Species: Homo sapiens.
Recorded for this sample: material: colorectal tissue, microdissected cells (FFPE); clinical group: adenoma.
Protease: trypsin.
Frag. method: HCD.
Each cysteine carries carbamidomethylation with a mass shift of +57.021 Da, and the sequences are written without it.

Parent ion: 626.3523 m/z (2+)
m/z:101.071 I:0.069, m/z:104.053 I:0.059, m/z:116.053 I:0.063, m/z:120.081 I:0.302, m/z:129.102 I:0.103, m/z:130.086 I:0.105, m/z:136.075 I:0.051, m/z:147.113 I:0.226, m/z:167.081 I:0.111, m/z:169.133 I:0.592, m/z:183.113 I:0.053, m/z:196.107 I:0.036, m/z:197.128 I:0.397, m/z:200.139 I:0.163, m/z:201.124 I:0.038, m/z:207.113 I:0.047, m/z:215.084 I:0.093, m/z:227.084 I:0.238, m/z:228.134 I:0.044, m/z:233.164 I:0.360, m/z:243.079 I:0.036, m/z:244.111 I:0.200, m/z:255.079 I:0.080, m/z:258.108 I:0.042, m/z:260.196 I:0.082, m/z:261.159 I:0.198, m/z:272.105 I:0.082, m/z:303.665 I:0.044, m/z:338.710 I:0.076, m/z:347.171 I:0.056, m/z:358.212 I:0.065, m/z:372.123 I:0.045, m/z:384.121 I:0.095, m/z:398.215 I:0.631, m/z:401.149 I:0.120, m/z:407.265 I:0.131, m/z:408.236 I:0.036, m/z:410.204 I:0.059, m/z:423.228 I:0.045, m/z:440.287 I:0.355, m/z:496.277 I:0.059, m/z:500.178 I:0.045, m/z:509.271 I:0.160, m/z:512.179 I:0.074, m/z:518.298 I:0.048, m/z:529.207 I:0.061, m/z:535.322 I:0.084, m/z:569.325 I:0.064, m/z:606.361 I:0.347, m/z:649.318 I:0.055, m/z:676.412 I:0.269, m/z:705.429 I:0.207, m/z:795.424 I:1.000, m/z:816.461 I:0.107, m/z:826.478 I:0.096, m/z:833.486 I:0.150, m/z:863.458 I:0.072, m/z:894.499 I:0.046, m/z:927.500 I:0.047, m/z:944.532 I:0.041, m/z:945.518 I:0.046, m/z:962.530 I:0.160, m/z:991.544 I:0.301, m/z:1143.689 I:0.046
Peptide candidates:
  IFPVPEEPPVK (99%)
Mods: none
Formula: C61H94N12O16
Monoisotopic mass: 1250.6911 Da
Precursor error: -0.8 ppm
Matched intensity: 53%
Backbone bonds with an ion: 6 of 10
Protein match: E3 SUMO-protein ligase ZBED1 (ZBED1, O96006)
Measured neutral mass: 1250.690 Da
Order taken from the database: I1-F2, P5-E6, P8-V10
Peaks accounted for: F immonium = 120.081, y1-H2O+ = 129.102, y1-NH3+ = 130.086, y1+ = 147.113, int. PV-CO = 169.133, int. PV = 197.128, a2+ = 233.164, b2+ = 261.159, b3+ = 358.212, y7++ = 398.215, y4+ = 440.287, y9++ = 496.277, y5+ = 569.325, int. PVPEEP = 649.318, y7+ = 795.424, y8+ = 894.499, y9+ = 991.544